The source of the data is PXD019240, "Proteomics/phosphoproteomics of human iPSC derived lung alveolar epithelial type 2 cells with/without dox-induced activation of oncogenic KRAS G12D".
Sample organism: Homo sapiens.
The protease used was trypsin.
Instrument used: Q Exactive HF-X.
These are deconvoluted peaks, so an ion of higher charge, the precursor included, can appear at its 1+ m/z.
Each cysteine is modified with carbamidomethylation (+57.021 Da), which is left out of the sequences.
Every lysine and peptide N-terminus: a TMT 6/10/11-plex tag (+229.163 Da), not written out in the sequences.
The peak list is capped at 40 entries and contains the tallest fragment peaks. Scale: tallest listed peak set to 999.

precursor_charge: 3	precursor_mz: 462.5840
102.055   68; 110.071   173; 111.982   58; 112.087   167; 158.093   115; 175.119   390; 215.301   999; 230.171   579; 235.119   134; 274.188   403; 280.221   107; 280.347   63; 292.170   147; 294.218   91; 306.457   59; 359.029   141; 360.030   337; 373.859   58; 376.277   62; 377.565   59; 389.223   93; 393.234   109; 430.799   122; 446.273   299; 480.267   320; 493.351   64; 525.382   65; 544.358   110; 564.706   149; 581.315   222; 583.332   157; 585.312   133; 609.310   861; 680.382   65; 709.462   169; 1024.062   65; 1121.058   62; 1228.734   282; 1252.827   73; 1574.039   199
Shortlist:
#1 YSEPPHGLTR, probability 0.99
Modifications: only the fixed ones
Elemental formula: C59[13C]4H97N16[15N]O18
Theoretical neutral mass: 1384.7302 Da
Matched intensity: 48%
Cleavages seen: 7 of 9
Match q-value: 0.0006
Taxon: Homo sapiens
Observed mass: 1384.730 Da
Annotation: immonium E (102.055), immonium H (110.071), immonium R-NH3 (112.087), y1-NH3 (158.093), y1 (175.119), intact tag (230.171), y5++ (292.170), y7++ (389.223), b1 (393.234), y4 (446.273), b2 (480.267), a3 (581.315), y5 (583.332), b3 (609.310), y6 (680.382)